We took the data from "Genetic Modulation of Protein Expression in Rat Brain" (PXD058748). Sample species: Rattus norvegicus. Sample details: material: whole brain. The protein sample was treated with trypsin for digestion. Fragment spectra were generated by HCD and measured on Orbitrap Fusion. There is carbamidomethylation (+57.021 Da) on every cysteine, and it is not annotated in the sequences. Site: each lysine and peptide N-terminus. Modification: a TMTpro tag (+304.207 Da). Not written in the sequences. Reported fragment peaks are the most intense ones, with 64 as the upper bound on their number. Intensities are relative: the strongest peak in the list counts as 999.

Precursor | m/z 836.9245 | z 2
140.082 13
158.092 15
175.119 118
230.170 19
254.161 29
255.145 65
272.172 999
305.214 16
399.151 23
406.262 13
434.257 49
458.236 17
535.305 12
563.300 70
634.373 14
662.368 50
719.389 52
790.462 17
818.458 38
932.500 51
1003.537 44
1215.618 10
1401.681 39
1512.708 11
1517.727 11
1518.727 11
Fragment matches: 175.119 is y1 | 272.172 is y2 | 458.236 is y4 | 434.257 is b1 | 563.300 is b2 | 662.368 is b3 | 719.389 is b4 | 818.458 is b5 | 932.500 is b6 | 1003.537 is b7 | 1215.618 is b9 | 1401.681 is b11 | 158.092 is y1-NH3 | 254.161 is y2-H2O | 255.145 is y2-NH3 | 406.262 is a1 | 535.305 is a2 | 634.373 is a3 | 790.462 is a5 | 399.151 is int. PDAD | 305.214 is intact tag
Proposed sequence: EEVGVNAPDADPR (99%)
Error: -2.6 ppm | Share of listed intensity explained: 96% | Bonds covered: 10 of 12 | Protein: TP53-binding protein 1 (Tp53bp1, F1M842) | Neutral mass: 1671.834 Da | Order not fixed by the main ion series: P8-D9, A10-D11